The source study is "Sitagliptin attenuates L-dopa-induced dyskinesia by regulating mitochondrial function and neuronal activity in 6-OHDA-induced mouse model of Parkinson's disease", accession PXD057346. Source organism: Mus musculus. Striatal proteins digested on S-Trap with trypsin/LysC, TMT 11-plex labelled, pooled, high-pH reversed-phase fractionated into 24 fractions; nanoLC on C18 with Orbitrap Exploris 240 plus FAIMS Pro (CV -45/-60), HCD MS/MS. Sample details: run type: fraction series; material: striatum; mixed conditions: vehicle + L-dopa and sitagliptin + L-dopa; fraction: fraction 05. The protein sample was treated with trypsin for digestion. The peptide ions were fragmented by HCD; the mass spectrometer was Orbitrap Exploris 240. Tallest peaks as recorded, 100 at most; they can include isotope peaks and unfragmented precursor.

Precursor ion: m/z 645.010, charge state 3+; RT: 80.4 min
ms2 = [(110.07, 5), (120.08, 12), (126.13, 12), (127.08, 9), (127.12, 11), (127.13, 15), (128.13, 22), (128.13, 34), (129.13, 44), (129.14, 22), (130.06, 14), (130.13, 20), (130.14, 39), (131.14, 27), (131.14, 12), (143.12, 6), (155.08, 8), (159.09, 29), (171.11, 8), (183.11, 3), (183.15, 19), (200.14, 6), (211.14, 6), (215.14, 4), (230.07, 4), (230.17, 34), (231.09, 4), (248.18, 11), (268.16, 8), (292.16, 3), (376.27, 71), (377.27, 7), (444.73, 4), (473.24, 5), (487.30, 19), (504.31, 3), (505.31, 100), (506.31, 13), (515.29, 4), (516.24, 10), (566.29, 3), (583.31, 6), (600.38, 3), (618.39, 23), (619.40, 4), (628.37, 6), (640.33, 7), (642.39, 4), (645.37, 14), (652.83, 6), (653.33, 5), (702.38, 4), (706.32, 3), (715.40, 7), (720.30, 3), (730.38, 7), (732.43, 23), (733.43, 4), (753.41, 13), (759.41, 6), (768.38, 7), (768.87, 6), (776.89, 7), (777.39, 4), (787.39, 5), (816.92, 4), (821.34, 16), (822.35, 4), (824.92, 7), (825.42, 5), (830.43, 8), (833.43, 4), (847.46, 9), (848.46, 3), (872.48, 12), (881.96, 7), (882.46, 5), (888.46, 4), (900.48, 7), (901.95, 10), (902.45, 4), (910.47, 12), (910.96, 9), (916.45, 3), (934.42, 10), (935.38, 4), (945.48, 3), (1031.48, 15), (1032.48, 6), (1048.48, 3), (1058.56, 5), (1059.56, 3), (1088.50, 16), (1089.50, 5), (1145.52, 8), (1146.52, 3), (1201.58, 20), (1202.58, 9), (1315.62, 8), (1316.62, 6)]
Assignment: LGPLTRDFWDNLEK[+229.1629]
Confidence in the match: 0.99
Modifications: a TMT 6/10/11-plex tag on K14 | Calculated mass: 1932.0308 Da | Intensity explained: 78% | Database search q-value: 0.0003 | Protein's organism: Mus musculus | Measured neutral mass: 1932.008 Da
Assigned peaks: imm. F 120.08, reporter 126.13, int GP-28 127.08, reporter 127.12, reporter 127.13, reporter 128.13, reporter 128.13, reporter 129.13, reporter 129.14, reporter 130.13, reporter 130.14, reporter 131.14, reporter 131.14, a2 143.12, int GP 155.08, imm. W 159.09, b2 171.11, int PL-28 183.15, int PL 211.14, int LT 215.14, int DN 230.07, intact tag 230.17, b3 268.16, y1 376.27, y1 iso1 377.27, y2-18 487.30, y2 505.31, y2 iso1 506.31, int PLTRD 583.31, y3-18 600.38, y3 618.39, y3 iso1 619.40, y4-17 715.40, int PLTRDF 730.38, y4 732.43, y4 iso1 733.43, b7 753.41, y10-17^2+ 768.38, y10-17^2+ iso1 768.87, y10^2+ 776.89, y10^2+ iso1 777.39, y11-17^2+ 824.92, y11-17^2+ iso1 825.42, y5-17 830.43, y11^2+ 833.43, y5 847.46, y5 iso1 848.46, a8 872.48, y12^2+ 881.96, y12^2+ iso1 882.46, b8 900.48, y13-17^2+ 901.95, y13-17^2+ iso1 902.45, y13^2+ 910.47, y13^2+ iso1 910.96, b10 1201.58, b10 iso1 1202.58, b11 1315.62, b11 iso1 1316.62